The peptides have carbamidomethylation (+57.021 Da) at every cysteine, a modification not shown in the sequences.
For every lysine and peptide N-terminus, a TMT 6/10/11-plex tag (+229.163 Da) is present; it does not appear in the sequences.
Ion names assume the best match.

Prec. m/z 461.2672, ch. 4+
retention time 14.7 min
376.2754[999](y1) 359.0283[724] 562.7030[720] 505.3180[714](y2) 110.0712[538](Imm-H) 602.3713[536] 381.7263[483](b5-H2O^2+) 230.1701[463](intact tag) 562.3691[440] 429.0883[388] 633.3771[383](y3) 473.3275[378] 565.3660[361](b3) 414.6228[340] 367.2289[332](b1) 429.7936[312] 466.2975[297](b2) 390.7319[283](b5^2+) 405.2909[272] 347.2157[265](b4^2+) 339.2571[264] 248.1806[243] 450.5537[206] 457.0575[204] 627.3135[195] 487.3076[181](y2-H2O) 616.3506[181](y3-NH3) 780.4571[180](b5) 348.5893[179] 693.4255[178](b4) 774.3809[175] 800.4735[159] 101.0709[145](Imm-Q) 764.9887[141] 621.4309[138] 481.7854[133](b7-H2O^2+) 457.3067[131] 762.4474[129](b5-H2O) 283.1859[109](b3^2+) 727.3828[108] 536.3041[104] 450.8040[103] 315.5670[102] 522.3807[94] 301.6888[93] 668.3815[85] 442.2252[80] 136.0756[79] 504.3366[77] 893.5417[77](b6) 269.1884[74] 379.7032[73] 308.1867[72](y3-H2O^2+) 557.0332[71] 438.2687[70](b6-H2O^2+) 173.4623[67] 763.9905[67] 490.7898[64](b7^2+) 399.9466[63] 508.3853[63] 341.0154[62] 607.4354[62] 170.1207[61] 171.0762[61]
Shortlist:
#1 HVVQSISTQQEK, probability 99%
Elemental formula: C74[13C]8H138N20[15N]2O25 | Calculated monoisotopic mass: 1841.0413 Da | Precursor mass error: -0.8 ppm | Intensity explained: 46% | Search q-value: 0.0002 | Observed mass: 1841.040 Da | Stretches of unproven order: T8-Q9

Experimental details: Sample from Homo sapiens. Sample details: material: sperm from semen; clinical group: normal. Digestion of the proteins employed trypsin. These are HCD spectra acquired on Orbitrap Fusion.